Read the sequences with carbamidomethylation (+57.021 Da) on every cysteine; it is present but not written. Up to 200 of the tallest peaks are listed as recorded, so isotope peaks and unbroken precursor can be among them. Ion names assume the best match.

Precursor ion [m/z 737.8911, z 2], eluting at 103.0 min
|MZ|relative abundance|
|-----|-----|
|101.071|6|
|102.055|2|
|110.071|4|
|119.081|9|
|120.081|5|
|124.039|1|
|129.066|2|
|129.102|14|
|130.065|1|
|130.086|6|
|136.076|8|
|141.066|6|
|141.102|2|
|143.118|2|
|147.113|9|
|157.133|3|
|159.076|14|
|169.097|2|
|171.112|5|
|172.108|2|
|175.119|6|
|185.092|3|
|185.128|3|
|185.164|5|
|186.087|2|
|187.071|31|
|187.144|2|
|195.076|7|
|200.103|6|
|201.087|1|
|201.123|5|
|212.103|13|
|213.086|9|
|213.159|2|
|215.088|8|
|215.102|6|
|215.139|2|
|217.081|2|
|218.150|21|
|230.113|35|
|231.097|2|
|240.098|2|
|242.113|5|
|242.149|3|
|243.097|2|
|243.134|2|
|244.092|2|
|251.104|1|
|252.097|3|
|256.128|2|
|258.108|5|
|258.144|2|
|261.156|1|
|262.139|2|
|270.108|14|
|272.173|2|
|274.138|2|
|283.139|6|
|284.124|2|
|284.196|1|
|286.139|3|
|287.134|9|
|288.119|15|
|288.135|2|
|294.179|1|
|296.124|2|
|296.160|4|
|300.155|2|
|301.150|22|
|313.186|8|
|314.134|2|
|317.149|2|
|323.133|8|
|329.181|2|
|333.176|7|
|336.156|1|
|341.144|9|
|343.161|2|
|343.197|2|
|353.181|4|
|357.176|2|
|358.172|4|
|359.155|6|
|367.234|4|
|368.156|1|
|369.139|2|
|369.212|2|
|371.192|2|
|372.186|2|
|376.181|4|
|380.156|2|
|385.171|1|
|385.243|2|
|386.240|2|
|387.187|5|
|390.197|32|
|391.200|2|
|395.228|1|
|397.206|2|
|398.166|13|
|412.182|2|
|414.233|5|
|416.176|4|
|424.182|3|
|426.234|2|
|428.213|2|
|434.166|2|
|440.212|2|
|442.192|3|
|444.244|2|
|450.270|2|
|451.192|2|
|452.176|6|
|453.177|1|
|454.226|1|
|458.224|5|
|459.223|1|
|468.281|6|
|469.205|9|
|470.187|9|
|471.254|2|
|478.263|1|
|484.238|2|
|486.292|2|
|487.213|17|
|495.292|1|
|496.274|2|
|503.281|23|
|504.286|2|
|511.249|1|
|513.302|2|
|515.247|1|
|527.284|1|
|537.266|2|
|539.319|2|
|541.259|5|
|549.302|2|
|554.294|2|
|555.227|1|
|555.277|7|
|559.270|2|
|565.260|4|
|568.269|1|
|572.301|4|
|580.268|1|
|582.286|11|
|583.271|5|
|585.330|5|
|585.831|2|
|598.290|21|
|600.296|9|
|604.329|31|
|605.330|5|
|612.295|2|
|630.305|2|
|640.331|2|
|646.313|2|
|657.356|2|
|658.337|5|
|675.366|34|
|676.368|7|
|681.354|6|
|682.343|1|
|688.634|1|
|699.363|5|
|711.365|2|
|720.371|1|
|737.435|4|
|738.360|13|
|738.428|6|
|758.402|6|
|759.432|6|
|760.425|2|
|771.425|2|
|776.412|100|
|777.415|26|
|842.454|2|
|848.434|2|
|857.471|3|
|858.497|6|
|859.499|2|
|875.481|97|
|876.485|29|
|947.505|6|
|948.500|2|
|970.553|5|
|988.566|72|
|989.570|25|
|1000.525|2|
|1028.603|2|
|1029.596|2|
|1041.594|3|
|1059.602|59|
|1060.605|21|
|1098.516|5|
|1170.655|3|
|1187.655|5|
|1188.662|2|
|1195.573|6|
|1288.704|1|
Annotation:
y1	147.113
y2	218.150
y3	333.176
y4	390.197
y5	503.281
y6	604.329
y7	675.366
y8	776.412
y9	875.481
y10	988.566
y11	1059.602
y12	1187.655
y13	1288.704
b2	187.071
b3	288.119
b4	416.176
b5	487.213
b6	600.296
b7	699.363
y1-H2O	129.102
y1-NH3	130.086
y2-NH3	201.123
y4-H2O	372.186
y7-H2O	657.356
y7-NH3	658.337
y7-H2O 2+	329.181
y8-H2O	758.402
y9-H2O	857.471
y10-H2O	970.553
y11-H2O	1041.594
y12-H2O 2+	585.330
b3-H2O	270.108
b4-H2O	398.166
b5-H2O	469.205
b5-NH3	470.187
b6-H2O	582.286
b6-NH3	583.271
b7-H2O	681.354
b7-NH3	682.343
a2	159.076
a6	572.301
internal LG-CO	143.118
internal AL-CO	157.133
internal LG	171.112
internal QA-CO	172.108
internal AL	185.128
internal LV-CO	185.164
internal TL-CO	187.144
internal QA	200.103
internal TQ-H2O	212.103
internal Q[Deamidated]T-H2O	213.086
internal LV	213.159
internal TL	215.139
internal TQ	230.113
internal Q[Deamidated]T	231.097
internal GDA	244.092
internal TAT-H2O	256.128
internal TAT	274.138
internal TQA-H2O	283.139
internal ALV	284.196
internal LGD	286.139
internal TQA	301.150
internal QAL	313.186
internal Q[Deamidated]TQ-H2O	341.144
internal ATLG	343.197
internal LGDA	357.176
internal Q[Deamidated]TQ	359.155
internal ALVT	385.243
internal TLGD	387.187
internal TQAL	414.233
immonium Q	101.071
y4 13C	391.200
y5 13C	504.286
y12-H2O 2+ 13C	585.831
y6 13C	605.330
y7 13C	676.368
y8 13C	777.415
y9 13C	876.485
y10 13C	989.570
y11 13C	1060.605
y12 13C	1188.662
Sequence: GQ[Deamidated]TQALVTATLGDAK
Assignment confidence: very strong, 99%
Chemical formula: C62H107N17O24
Intensity explained: 73%
Bond coverage: 13 of 14
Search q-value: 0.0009
Measured neutral mass: 1473.768 Da

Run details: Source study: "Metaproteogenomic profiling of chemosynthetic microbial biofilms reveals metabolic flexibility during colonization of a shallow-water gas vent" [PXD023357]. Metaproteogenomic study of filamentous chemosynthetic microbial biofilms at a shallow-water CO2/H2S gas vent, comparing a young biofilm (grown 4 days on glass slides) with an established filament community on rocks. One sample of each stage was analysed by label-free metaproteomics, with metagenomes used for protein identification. Digestion: trypsin.